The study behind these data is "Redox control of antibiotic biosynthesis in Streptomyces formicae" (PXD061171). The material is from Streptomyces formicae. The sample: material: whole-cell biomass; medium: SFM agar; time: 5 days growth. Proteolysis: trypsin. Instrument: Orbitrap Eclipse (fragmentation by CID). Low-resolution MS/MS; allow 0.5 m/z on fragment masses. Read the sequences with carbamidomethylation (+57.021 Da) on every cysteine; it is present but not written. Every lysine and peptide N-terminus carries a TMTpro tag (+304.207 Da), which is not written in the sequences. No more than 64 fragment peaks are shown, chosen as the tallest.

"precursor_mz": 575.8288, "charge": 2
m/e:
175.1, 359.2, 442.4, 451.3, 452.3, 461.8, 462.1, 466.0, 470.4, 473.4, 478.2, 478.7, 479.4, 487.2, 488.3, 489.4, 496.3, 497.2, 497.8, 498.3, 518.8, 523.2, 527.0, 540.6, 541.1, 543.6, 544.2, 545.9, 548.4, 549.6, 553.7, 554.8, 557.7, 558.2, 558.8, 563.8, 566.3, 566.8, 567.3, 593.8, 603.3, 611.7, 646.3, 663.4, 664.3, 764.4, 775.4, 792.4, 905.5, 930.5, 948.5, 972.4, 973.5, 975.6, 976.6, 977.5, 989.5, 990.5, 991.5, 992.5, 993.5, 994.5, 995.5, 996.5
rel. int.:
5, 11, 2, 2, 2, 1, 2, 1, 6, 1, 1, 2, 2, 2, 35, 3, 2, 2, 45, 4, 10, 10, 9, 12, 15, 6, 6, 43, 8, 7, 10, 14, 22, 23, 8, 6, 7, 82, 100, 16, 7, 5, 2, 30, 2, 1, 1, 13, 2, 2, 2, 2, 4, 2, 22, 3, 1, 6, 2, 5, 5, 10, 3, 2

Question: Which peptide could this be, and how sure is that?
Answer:
1. SRDEIAR, high

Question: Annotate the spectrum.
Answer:
ion	m/z
y1+	175.1
y3+	359.2
y4-H2O+	470.4
y4+	488.3
y4+ isotope	489.4
b2+	548.4
prec-H2O++	566.8
y5+	603.3
b3+	663.4
b3+ isotope	664.3
b4+	792.4
b5+	905.5
b6+	976.6
b6+ isotope	977.5

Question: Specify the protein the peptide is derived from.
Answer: S-adenosyl methyltransferase (KY5_7425, A0A291QLU9), residues 222 to 228.

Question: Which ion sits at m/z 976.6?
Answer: The peak at m/z 976.6 belongs to b6+, i.e. the first 6 residues (SRDEIA), charge 1+.

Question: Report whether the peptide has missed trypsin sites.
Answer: 1, after R2.

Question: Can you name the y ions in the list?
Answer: y1, y3, y4 and y5.